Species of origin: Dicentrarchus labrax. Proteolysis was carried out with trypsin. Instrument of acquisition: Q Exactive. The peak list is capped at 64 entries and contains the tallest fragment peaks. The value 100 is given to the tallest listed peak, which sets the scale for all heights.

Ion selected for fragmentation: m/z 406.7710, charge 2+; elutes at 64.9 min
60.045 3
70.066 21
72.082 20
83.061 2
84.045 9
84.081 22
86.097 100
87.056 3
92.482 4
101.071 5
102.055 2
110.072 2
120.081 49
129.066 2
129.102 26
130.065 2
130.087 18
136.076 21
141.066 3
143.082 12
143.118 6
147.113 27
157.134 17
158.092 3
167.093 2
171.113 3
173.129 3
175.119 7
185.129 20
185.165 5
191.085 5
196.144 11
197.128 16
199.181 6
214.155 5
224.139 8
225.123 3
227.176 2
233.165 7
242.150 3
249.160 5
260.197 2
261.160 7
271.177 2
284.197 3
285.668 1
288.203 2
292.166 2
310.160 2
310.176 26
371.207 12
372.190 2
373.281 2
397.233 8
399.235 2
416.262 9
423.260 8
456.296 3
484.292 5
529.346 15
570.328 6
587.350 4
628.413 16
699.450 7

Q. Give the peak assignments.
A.
- 175.119: y1 +R
- 288.203: y2 +I
- 416.262: y3 +Q
- 529.346: y4 +L
- 628.413: y5 +V
- 699.450: y6 +A
- 185.129: b2 +LA
- 284.197: b3 +V
- 158.092: y1-NH3
- 271.177: y2-NH3
- 399.235: y3-NH3
- 157.134: a2
- 72.082: immonium V
- 84.045: immonium Q-NH3
- 86.097: immonium L/I
- 101.071: immonium Q

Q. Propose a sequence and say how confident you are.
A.
  LAVLQIR [95%]

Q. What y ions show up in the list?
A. y1, y2, y3, y4, y5 and y6.

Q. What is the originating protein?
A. Proteasome assembly chaperone 2 (psmg2, A0A8C4DKF2), residues 85 to 91; number of other genes with the same peptide: 6.

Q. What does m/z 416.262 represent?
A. Ion: y3. m/z: 416.262. Corresponds to the last 3 residues (QIR), charge 1+.